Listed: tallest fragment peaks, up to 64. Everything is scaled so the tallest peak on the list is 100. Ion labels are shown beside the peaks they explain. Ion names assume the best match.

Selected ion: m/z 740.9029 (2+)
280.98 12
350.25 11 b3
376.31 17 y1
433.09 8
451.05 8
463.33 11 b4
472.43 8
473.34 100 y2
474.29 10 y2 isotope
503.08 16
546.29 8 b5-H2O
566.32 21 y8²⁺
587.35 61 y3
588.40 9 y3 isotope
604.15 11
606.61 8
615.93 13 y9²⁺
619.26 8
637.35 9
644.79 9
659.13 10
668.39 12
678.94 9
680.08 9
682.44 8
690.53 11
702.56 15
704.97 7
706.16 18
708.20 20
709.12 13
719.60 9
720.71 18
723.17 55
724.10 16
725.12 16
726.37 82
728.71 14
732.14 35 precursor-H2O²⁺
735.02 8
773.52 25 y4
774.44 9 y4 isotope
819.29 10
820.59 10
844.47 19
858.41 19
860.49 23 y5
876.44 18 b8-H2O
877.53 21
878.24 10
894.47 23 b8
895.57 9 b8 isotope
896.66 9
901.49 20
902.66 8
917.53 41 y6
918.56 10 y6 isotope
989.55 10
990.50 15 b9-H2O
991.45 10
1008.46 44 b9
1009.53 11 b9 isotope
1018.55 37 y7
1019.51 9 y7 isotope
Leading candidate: SYVITGSWNPK[+229.1629]
Match probability: 99%
Explained intensity: 49%
Bond coverage: 9 of 10
Protein match: Rab GTPase-activating protein 1 (RABGAP1, Q9Y3P9)
Position in protein: 378-388
Species: Homo sapiens
Measured neutral mass: 1479.791 Da

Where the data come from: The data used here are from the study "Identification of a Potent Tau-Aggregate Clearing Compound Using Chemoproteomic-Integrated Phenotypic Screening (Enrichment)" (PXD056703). Organism of origin: Homo sapiens. Chemoproteomic target identification for a tau-aggregate clearing compound: SH-SY5Y cells were treated with photoaffinity/alkyne probe compounds with or without excess competitor compound, and probe-labelled proteins were enriched and quantified by TMT multiplexing. The study aims to find the protein targets (e.g. ER thioredoxin-domain proteins) that mediate tau aggregate clearance. Experimental condition: strain: SH-SY5Y; material: cell lysate; extract: streptavidin enrichment of probe-labelled proteins. The protein sample was treated with trypsin for digestion. Acquired on Orbitrap Fusion Lumos with CID. Fragments were measured at unit resolution, so match them within 0.5 m/z.